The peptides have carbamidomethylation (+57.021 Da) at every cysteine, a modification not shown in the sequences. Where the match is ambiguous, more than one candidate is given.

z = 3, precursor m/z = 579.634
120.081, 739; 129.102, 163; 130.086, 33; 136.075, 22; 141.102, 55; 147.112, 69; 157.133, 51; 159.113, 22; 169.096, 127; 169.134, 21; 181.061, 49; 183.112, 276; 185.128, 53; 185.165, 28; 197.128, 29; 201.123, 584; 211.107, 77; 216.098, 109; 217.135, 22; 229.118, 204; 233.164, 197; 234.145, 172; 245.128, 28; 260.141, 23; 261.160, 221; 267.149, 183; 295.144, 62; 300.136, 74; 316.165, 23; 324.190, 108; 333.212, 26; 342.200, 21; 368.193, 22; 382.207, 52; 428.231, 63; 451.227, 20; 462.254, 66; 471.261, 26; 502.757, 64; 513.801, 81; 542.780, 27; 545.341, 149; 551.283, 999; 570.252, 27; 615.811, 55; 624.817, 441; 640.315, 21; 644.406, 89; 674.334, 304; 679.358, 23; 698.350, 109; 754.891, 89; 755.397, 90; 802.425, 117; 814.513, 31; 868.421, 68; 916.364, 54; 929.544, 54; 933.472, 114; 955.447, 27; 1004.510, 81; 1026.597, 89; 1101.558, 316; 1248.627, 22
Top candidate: EVLFFPAMKPDEVSK
Conf.: very strong, 99%
Modified residues: none
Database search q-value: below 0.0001
Protein match: Lysine--tRNA ligase (NEZAVI_LOCUS6027, A0A9P0H5M2)
Species: Nezara viridula
Measured neutral mass: 1735.880 Da
Order taken from the database: E1-V2, P10-D11
Annotation:
imm(F) 120.08
y1-H2O 129.10
y1-NH3 130.09
int PA-CO 141.10
y1 147.11
int PA 169.10
a2 201.12
b2-H2O 211.11
int FP-CO 217.14
b2 229.12
int LF-CO 233.16
y2 234.15
int FP 245.13
int MK 260.14
int LF 261.16
int FF-CO 267.15
int FF 295.14
int PAM 300.14
int FPA 316.17
b3-H2O 324.19
y3 333.21
b3 342.20
int PAMK 428.23
y4 462.25
b4-H2O 471.26
y9++ 502.76
y10++ 551.28
y11-H2O++ 615.81
y11++ 624.82
int PAMKPD 640.32
y6 674.33
y12++ 698.35
y13++ 754.89
y13++ iso1 755.40
y7 802.43
y8 933.47
y9 1004.51
y10 1101.56
y11 1248.63

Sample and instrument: Organism of origin: Nezara viridula. Conditions of this sample: material: salivary glands; sex and stage: mature female; extract: soluble protein extract, trypsin digest. Cleavage enzyme: trypsin. For these measurements the instrument was Q Exactive Plus.